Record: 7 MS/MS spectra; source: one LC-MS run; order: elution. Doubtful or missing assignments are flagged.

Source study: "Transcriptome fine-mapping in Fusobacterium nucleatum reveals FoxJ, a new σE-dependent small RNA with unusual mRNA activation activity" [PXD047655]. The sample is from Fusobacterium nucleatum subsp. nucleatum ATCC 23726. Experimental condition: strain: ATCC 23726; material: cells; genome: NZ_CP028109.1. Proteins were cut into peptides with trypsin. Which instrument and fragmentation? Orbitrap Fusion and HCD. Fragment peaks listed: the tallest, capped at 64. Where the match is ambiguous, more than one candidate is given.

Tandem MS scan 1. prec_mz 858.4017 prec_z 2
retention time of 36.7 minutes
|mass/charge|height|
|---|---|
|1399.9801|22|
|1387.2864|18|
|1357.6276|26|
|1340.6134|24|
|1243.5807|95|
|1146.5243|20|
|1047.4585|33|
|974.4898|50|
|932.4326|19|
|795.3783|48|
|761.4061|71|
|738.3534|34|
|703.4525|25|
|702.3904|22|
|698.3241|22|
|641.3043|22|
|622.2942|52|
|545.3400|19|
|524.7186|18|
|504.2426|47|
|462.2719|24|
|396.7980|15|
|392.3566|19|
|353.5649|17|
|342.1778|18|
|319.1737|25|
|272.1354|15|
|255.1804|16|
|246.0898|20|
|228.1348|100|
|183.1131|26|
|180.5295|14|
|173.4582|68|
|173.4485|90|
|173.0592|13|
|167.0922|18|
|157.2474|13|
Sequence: GAVMNPVDHPH[+57.0215]GGGEGK
Match confidence: low
Next best: GAVMNPVDH[+57.0215]PHGGGEGK (very low)
Assignments, assuming the first:
504.2426  y6
698.3241  y7
795.3783  y8
932.4326  y9
1047.4585  y10
1146.5243  y11
1243.5807  y12
622.2942  y12++
1357.6276  y13
228.1348  b3
1340.6134  y13-NH3
246.0898  internal MN

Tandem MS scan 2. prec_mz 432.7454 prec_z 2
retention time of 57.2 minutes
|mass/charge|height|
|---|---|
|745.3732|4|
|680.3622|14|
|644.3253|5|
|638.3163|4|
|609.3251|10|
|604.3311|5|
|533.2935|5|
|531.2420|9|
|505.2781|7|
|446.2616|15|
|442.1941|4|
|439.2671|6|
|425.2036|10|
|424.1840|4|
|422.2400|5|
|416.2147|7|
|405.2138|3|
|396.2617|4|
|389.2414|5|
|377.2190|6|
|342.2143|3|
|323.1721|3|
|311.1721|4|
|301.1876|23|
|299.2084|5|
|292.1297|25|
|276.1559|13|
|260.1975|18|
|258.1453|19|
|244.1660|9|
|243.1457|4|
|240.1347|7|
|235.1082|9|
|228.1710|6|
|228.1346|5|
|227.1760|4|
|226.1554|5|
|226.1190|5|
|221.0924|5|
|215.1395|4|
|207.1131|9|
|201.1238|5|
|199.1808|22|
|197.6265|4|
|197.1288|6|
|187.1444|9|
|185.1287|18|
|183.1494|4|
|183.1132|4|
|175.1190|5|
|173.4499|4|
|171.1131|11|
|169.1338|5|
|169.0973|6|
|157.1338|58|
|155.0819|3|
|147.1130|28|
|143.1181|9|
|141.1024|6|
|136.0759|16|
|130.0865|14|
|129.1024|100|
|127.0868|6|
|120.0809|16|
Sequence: ALAYGLEK
Match confidence: very high
PTMs: none
Explained intensity: 51%
Bonds covered: 6 of 7
Assignments:
147.1130  y1
276.1559  y2
389.2414  y3
446.2616  y4
609.3251  y5
680.3622  y6
185.1287  b2
129.1024  y1-H2O
130.0865  y1-NH3
258.1453  y2-H2O
157.1338  a2
228.1710  a3
292.1297  internal AYG
405.2138  internal LAYG
136.0759  imm(Y)

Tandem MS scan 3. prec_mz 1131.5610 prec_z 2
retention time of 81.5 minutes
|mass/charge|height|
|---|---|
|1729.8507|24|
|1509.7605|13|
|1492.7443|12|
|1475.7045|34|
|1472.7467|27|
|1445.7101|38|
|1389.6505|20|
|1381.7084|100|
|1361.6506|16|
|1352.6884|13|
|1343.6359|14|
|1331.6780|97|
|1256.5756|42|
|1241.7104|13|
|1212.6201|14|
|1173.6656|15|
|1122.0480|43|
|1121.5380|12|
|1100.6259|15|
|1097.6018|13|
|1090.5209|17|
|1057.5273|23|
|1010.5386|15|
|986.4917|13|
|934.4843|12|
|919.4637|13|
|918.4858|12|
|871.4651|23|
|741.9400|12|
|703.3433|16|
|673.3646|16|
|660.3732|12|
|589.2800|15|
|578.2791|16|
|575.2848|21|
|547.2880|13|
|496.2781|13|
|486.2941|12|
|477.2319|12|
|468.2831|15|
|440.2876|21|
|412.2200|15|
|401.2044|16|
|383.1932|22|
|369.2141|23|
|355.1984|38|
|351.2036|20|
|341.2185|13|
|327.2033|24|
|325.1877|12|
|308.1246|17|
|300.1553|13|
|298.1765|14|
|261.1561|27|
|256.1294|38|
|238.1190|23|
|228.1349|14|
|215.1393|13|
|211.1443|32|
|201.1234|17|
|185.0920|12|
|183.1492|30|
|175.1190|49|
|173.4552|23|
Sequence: IPSAVGYQPNLATEM[+15.9949]GALQER via the M+1 peak
Match confidence: low
Next best: IPSAVGYQ[+0.9840]PNLATEM[+15.9949]GALQER (low)
Assignments, assuming the first:
175.1190  y1
673.3646  y6
1121.5380  y10
1445.7101  y13
211.1443  b2
298.1765  b3
369.2141  b4
468.2831  b5
986.4917  y9-CH4SO
1057.5273  y10-CH4SO
1381.7084  y13-CH4SO
1509.7605  y14-CH4SO
1729.8507  y16-CH4SO
351.2036  b4-H2O
183.1492  a2
341.2185  a4
440.2876  a5
228.1349  internal AVG
238.1190  internal PSA-H2O
256.1294  internal PSA
325.1877  internal PNL
355.1984  internal PSAV
412.2200  internal PSAVG
575.2848  internal PSAVGY

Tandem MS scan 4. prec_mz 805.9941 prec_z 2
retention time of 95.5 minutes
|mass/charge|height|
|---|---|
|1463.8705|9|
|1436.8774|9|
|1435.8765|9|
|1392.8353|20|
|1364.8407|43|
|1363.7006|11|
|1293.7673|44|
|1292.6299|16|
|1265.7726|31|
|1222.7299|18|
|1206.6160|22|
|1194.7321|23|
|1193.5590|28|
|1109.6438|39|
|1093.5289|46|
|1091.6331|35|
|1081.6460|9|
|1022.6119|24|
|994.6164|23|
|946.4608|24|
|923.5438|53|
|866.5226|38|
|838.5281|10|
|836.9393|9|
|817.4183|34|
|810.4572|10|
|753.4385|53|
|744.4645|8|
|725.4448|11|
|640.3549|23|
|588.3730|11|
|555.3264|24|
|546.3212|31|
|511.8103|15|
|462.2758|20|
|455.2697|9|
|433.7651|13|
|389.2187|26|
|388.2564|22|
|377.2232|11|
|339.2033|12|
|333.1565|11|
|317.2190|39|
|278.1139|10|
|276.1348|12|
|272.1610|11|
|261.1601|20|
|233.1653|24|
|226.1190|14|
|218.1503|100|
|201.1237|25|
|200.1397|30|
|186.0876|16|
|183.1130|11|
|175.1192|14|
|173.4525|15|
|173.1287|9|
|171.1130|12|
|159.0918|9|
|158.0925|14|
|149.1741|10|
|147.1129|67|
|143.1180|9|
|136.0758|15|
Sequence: GRLGANAILGVSLAVAK via the M+1 peak
Match confidence: very high
PTMs: none
Explained intensity: 71%
Bonds covered: 11 of 16
Assignments:
147.1129  y1
218.1503  y2
317.2190  y3
388.2564  y4
588.3730  y6
744.4645  y8
455.2697  b5
640.3549  b7
753.4385  b8
377.2232  b8++
866.5226  b9
433.7651  b9++
923.5438  b10
462.2758  b10++
1022.6119  b11
511.8103  b11++
1109.6438  b12
555.3264  b12++
1222.7299  b13
1293.7673  b14
1392.8353  b15
1463.8705  b16
200.1397  y2-H2O
201.1237  y2-NH3
1091.6331  b12-H2O
546.3212  b12-H2O++
725.4448  a8
838.5281  a9
994.6164  a11
1081.6460  a12
1194.7321  a13
1265.7726  a14
1364.8407  a15
1435.8765  a16
143.1180  internal LG-CO
158.0925  internal AN-CO
171.1130  internal LG
186.0876  internal AN
272.1610  internal SLA
1436.8774  a16 isotope

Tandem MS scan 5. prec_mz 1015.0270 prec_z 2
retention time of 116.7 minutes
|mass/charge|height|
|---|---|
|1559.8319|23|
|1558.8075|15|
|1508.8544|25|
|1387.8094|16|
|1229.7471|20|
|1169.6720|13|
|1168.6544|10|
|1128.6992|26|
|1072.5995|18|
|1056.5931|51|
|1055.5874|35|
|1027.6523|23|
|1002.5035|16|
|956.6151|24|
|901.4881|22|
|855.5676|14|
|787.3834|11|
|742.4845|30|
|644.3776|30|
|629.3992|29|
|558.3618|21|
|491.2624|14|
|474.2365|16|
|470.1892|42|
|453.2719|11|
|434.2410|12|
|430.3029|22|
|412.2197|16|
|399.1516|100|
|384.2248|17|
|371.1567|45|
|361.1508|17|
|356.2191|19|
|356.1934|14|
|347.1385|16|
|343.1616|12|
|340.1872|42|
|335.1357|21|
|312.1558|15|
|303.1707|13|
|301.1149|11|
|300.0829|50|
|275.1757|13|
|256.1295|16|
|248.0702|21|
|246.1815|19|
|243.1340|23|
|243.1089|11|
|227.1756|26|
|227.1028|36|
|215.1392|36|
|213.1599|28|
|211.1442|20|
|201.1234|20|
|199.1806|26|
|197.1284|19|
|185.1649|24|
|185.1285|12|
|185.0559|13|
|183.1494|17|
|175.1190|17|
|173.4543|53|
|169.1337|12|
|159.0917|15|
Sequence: SN[-17.0265]DVAGDGTTTATILAQAIVK
Match confidence: moderate
Assignments:
246.1815  y2
430.3029  y4
558.3618  y5
629.3992  y6
742.4845  y7
855.5676  y8
956.6151  y9
1027.6523  y10
1128.6992  y11
1229.7471  y12
1387.8094  y14
185.0559  b2
300.0829  b3
399.1516  b4
470.1892  b5
371.1567  a4
301.1149  internal AGDG
343.1616  internal DVAG
384.2248  internal LAQA

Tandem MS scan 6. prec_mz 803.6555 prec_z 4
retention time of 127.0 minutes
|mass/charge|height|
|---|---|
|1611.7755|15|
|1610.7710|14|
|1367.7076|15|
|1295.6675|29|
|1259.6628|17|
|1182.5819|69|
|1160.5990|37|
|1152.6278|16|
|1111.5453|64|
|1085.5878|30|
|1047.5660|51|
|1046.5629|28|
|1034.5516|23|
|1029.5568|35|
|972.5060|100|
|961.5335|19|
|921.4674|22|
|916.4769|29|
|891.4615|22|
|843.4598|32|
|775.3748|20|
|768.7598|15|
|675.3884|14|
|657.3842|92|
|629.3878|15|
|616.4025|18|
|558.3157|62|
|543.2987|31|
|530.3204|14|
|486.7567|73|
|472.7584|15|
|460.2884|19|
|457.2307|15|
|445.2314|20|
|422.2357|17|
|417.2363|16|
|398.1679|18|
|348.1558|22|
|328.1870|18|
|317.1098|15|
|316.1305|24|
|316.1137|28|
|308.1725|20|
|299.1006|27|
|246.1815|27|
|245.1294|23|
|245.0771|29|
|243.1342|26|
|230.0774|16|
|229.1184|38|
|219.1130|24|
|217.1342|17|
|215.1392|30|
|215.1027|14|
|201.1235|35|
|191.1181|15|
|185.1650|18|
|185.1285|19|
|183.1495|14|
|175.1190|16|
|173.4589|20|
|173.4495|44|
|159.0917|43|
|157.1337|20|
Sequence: GLHHLVWEIVDNSVDEALAGYC[+57.0215]DKIEVK via the M+2 peak
Match confidence: high
Next best: GLHHLVWEIVDN[+0.9840]SVDEALAGYC[+57.0215]DKIEVK via the M+1 peak (very low)
PTMs: carbamidomethylation on C22
Explained intensity: 66%
Bonds covered: 14 of 27
Assignments, assuming the first:
246.1815  y2
616.4025  y5
891.4615  y7
1111.5453  y9
1182.5819  y10
1295.6675  y11
1610.7710  y14
308.1725  b3
445.2314  b4
558.3157  b5
657.3842  b6
843.4598  b7
422.2357  b7++
972.5060  b8
486.7567  b8++
1085.5878  b9
543.2987  b9++
417.2363  a4
530.3204  a5
629.3878  a6
157.1337  internal AL-CO
185.1285  internal AL
201.1235  internal EV-CO
215.1027  internal VD
215.1392  internal EI-CO
229.1184  internal EV
230.0774  internal DN
243.1342  internal EI
245.0771  internal DE
299.1006  internal DNS-H2O
316.1137  internal DEA
316.1305  internal WE
317.1098  internal DNS
328.1870  internal IVD
457.2307  internal EIVD
159.0917  imm(W)
1611.7755  y14 isotope

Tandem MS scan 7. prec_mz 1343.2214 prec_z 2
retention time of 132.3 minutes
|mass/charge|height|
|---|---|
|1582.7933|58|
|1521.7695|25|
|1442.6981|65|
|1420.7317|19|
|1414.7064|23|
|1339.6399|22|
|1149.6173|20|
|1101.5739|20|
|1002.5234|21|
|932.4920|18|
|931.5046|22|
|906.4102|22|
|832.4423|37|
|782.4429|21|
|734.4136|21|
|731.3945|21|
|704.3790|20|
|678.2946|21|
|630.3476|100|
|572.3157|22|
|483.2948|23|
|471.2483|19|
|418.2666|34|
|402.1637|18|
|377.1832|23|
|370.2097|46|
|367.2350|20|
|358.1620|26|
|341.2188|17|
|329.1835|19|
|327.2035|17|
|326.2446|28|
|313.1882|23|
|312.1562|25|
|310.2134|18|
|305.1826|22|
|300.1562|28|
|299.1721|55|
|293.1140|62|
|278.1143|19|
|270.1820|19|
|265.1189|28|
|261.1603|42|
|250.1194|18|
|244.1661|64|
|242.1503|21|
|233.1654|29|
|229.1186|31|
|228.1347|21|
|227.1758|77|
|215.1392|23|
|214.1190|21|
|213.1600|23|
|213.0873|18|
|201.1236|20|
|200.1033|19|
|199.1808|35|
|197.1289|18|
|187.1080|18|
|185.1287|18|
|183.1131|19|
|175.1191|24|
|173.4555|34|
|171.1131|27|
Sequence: none found